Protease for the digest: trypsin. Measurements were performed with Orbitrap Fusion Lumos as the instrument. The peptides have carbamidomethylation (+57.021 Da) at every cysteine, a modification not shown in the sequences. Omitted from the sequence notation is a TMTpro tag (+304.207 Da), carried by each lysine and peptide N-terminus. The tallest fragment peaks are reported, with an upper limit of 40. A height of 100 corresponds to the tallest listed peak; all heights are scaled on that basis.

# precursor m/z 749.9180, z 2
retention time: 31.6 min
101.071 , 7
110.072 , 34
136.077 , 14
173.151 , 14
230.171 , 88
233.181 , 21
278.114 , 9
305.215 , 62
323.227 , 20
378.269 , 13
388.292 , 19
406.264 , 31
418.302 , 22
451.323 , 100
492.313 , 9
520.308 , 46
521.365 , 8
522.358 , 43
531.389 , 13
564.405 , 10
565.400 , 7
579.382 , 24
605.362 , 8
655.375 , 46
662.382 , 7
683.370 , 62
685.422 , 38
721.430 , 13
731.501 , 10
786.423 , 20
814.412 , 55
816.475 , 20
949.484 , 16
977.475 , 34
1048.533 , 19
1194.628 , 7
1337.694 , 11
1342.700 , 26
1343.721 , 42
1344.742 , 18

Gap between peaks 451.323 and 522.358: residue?
Spacing 71.035 -> alanine (A), residue mass 71.037.

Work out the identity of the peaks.
y1 +K at 451.32; y2 +A at 522.36; y3 +Y at 685.42; b1 +T at 406.26; b2 +N at 520.31; b3 +Y at 683.37; b4 +M at 814.41; b5 +Y at 977.48; a1 at 378.27; a2 at 492.31; a3 at 655.38; a5 at 949.48; internal NY at 278.11; imm(Y) at 136.08; intact tag at 305.22

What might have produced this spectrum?
TNYMYAK [almost certain]

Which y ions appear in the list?
y1, y2 and y3.

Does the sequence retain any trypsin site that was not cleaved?
No missed sites.